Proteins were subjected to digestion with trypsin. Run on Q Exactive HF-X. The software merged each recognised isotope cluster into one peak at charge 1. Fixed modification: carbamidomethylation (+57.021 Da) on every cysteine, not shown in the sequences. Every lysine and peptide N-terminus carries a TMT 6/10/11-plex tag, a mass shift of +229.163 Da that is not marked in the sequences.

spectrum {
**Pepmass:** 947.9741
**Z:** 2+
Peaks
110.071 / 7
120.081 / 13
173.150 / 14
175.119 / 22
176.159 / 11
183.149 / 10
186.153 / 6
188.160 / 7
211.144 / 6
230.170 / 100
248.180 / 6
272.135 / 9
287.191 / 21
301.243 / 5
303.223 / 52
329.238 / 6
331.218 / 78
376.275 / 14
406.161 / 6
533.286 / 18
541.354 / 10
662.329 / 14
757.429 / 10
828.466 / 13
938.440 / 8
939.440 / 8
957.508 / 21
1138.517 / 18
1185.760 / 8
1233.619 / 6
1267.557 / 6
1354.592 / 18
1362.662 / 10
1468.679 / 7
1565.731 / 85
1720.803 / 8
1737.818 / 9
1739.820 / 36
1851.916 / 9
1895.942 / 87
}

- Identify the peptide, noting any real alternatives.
  TPLSEAEFEEIMNR
Assignment confidence: near certain, 99%
Other candidates: n/a

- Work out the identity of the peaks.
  {"120.081": "imm(F)", "175.119": "y1", "183.149": "PL-CO internal", "211.144": "PL internal", "230.170": "intact tag", "272.135": "y2-NH3", "303.223": "a1", "331.218": "b1", "406.161": "EFE internal", "533.286": "y4", "541.354": "b3", "662.329": "y5", "757.429": "b5", "828.466": "b6", "938.440": "y7", "939.440": "y7 13C", "957.508": "b7", "1138.517": "y9", "1233.619": "b9", "1267.557": "y10", "1354.592": "y11", "1362.662": "b10"}